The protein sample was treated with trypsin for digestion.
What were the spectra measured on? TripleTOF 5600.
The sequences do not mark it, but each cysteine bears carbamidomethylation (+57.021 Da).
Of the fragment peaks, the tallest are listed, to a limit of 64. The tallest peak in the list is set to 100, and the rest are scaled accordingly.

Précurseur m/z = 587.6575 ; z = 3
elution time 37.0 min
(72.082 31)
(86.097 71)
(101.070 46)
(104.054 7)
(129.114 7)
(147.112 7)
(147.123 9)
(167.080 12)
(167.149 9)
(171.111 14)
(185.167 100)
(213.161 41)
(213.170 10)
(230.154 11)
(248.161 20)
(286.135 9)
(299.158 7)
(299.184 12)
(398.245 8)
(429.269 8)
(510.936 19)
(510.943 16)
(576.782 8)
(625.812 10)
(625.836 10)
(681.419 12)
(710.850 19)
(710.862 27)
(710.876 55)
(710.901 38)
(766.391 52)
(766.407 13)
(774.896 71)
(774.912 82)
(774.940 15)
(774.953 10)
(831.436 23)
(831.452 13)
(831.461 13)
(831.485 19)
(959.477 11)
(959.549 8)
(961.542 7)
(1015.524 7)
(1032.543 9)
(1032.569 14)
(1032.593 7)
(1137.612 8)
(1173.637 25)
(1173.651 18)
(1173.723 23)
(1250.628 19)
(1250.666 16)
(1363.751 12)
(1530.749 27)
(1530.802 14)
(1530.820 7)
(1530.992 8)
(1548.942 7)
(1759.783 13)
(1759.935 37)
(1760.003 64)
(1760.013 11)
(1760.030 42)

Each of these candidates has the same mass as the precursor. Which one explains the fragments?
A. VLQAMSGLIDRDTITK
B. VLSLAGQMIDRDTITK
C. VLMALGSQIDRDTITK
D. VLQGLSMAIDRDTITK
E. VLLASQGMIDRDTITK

D: VLQGLSMAIDRDTITK. The b and y ions that match come to 7 for A, 6 for B, 6 for C, 12 for D and 6 for E.

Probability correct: 0.99
Labelled peaks:
147.112 y1
248.161 y2
961.542 y8
1032.569 y9
1250.628 y11
625.836 y11++
1363.751 y12
710.876 y13++
774.912 y14++
831.452 y15++
213.161 b2
398.245 b4
230.154 y2-H2O
831.436 y7-NH3
1015.524 y9-NH3
1530.802 y14-H2O
766.391 y14-NH3++
185.167 a2
72.082 Imm-V
86.097 Imm-L/I
101.070 Imm-Q
104.054 Imm-M
129.114 Imm-R